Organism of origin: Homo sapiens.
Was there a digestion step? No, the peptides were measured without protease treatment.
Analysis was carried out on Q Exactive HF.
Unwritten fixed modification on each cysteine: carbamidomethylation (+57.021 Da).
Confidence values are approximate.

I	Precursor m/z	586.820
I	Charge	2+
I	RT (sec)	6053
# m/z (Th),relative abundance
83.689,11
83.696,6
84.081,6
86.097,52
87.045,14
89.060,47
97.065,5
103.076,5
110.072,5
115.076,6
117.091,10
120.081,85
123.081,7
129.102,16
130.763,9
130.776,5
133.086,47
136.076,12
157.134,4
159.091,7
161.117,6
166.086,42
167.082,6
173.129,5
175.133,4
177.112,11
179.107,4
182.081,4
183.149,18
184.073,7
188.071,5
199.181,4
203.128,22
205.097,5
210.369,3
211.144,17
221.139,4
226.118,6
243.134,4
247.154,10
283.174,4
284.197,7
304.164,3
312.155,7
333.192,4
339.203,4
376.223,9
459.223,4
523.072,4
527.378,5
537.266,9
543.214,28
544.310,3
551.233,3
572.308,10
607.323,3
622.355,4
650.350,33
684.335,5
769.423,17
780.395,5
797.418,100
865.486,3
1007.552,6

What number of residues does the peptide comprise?
Peptide length = 10 residues.

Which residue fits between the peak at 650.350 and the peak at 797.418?
The distance between the peaks is 147.068, which fits the residue mass of phenylalanine (F), 147.068.

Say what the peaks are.
166.086  y1
376.223  y3
622.355  y5
211.144  b2
339.203  b3
650.350  b6
797.418  b7
1007.552  b9
780.395  b7-NH3
183.149  a2
769.423  a7
226.118  internal-PQ
312.155  internal-PDV
459.223  internal-PDVF
537.266  internal-PQPDV
684.335  internal-PQPDVF
86.097  L/I immonium
120.081  F immonium

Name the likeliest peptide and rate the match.
LPQPDVFPLF, secure

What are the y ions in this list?
y1, y3 and y5.